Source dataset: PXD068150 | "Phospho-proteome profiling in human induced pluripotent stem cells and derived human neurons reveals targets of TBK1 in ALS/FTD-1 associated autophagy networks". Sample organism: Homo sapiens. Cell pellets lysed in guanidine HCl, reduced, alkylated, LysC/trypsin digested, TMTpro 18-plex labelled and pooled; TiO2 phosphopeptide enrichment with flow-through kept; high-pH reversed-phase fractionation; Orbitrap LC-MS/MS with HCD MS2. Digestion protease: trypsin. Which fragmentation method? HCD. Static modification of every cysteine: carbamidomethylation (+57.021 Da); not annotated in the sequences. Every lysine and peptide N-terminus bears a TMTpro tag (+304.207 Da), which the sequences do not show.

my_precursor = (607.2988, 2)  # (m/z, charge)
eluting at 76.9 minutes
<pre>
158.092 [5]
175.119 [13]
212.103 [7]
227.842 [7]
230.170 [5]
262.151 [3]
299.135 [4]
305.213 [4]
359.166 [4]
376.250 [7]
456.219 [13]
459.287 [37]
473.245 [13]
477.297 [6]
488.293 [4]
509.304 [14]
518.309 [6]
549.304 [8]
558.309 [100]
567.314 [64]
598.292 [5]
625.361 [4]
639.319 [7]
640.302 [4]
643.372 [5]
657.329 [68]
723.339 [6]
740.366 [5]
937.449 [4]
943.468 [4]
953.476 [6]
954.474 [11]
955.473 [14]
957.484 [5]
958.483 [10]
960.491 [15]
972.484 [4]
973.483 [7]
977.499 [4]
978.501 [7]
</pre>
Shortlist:
  AT[+79.9663]PSPNSR: very strong
Chemical formula: C41[13C]7H82N13[15N]2O19P; Precursor error: +0.5 ppm; Backbone bonds with an ion: 5 of 7; From protein: Pericentrin (PCNT, O95613); Stretches of unproven order: P3-S4, P5-N6
Marked peaks:
- y1-NH3, 158.092
- y1, 175.119
- int(PN), 212.103
- y2, 262.151
- int(SPN), 299.135
- whole tag, 305.213
- y3-NH3, 359.166
- b1, 376.250
- y4-NH3, 456.219
- b2-H3PO4, 459.287
- y4, 473.245
- precursor-H3PO4^2, 558.309
- precursor-H2O^2, 598.292
- y6-H2O, 639.319
- y6-NH3, 640.302
- b4-H3PO4, 643.372
- y6, 657.329
- b4-H2O, 723.339
- y7-H3PO4, 740.366